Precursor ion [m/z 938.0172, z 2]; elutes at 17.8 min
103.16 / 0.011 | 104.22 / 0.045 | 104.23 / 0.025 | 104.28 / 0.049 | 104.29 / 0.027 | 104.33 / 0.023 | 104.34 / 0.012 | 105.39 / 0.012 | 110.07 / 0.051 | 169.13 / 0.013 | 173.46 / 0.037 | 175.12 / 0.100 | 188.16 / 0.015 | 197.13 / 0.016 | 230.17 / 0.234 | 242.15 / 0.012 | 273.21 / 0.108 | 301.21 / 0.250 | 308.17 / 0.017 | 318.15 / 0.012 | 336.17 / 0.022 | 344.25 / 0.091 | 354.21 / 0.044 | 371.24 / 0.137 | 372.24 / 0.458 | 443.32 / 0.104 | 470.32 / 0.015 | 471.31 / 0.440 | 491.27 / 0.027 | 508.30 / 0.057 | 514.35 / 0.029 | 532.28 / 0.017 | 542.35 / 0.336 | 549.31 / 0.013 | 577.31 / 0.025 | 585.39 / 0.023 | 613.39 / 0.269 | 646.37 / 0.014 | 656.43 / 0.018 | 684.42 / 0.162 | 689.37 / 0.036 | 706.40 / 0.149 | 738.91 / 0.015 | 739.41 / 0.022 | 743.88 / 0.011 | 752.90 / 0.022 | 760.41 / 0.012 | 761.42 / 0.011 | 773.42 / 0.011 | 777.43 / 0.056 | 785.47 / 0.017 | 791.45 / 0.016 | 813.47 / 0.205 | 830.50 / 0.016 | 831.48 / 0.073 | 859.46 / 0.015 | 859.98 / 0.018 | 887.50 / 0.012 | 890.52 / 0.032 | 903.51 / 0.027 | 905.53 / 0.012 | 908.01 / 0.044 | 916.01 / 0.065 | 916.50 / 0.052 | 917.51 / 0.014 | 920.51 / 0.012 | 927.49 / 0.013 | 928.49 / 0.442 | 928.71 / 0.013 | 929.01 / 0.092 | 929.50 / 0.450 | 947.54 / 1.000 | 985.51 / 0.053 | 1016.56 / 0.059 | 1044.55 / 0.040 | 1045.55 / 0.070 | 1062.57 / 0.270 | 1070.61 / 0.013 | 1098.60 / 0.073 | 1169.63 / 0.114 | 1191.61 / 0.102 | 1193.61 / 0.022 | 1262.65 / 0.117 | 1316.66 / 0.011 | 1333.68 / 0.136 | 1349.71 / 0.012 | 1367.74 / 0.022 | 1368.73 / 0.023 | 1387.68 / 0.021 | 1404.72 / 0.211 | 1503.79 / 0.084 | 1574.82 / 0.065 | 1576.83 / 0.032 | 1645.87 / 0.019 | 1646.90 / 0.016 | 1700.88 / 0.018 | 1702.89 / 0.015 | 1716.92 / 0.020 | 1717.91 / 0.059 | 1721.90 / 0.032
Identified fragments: {"y1": 175.12, "y3": 371.24, "y4": 508.30, "y6": 706.40, "y7": 777.43, "y8": 890.52, "y9": 947.54, "y10": 1062.57, "y11": 1191.61, "y12": 1262.65, "y13": 1333.68, "y14": 1404.72, "y15": 1503.79, "y16": 1574.82, "b1": 301.21, "b2": 372.24, "b3": 471.31, "b4": 542.35, "b5": 613.39, "b6": 684.42, "b7": 813.47, "b8": 928.49, "b9": 985.51, "b10": 1098.60, "b11": 1169.63, "b13": 1367.74, "b14++": 752.90, "y3-NH3": 354.21, "y4-NH3": 491.27, "y6-NH3": 689.37, "y7-NH3": 760.41, "y10-H2O": 1044.55, "y10-NH3": 1045.55, "y13-NH3": 1316.66, "y14-NH3": 1387.68, "a1": 273.21, "a2": 344.25, "a3": 443.32, "a4": 514.35, "a5": 585.39, "a6": 656.43, "a7": 785.47, "p-H2O++": 929.01, "p-NH3++": 929.50, "internal PV-CO": 169.13, "internal PV": 197.13, "internal AVA": 242.15, "internal PTH-H2O": 318.15, "internal PTH": 336.17, "internal PTHPV": 532.28, "imm. H": 110.07, "whole tag": 230.17}
Putative IDs:
* (+229.16)-AAVAAAEN(+0.98)GLAPTHPVR	firm
Modifications: a TMT 6/10/11-plex tag on the N-terminus and deamidation on N8
Molecular formula: C79[13C]4H136N23[15N]O25
Monoisotopic mass: 1874.0213 Da
Cleavages seen: 14 of 16
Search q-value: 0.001
Measured neutral mass: 1874.020 Da
Stretches of unproven order: P12-T13, P15-V16

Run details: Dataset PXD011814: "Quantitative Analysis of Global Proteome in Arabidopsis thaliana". The sample derives from Arabidopsis thaliana. The sample was digested using trypsin. The measurements used Q Exactive as the mass spectrometer and HCD for fragmentation.